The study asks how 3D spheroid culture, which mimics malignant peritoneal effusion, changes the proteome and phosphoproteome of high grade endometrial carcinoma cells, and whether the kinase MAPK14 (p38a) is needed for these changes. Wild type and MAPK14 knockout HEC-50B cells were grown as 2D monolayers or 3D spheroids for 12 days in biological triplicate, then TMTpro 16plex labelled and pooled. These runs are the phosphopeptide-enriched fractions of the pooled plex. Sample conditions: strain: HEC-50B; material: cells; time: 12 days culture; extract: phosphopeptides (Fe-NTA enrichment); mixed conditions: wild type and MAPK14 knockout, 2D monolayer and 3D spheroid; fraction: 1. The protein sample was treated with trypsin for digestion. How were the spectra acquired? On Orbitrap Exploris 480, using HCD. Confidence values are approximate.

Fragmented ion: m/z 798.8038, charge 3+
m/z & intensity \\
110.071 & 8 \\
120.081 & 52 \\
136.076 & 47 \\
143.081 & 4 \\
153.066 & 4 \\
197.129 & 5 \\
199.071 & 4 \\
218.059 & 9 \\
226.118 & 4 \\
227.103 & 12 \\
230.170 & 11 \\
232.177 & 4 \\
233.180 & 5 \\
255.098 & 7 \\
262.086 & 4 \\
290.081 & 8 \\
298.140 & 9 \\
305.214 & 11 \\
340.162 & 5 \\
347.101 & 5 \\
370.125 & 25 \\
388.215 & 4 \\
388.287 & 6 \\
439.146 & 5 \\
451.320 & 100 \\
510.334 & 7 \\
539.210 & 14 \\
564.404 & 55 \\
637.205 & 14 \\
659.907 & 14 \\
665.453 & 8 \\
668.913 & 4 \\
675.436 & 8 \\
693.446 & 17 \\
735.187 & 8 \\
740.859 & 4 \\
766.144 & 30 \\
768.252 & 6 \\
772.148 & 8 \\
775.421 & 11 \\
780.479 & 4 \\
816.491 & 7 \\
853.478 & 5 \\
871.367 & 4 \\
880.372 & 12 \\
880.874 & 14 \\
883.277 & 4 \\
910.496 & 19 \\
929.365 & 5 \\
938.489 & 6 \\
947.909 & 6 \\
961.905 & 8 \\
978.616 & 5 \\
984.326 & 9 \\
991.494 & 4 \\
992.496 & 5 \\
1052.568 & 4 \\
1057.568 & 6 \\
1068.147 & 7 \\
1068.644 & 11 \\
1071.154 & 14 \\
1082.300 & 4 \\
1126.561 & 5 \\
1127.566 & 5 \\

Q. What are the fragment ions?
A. 451.32 = y1; 564.40 = y2; 665.45 = y3; 780.48 = y4; 978.62 = y6; 510.33 = b4-H3PO4²⁺; 659.91 = b7-H3PO4²⁺; 816.49 = b10-H3PO4²⁺; 766.14 = parent-H3PO4³⁺; 305.21 = tag ion

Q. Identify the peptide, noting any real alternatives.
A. {"[+304.2071]-RK[+304.2071]GS[+79.9663]LADVVDTLK[+304.2071]": "99%"}

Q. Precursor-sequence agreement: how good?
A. We calculate m/z 798.8028, so the error is +1.3 ppm.

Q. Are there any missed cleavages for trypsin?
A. 2 altogether: after R1 and K2.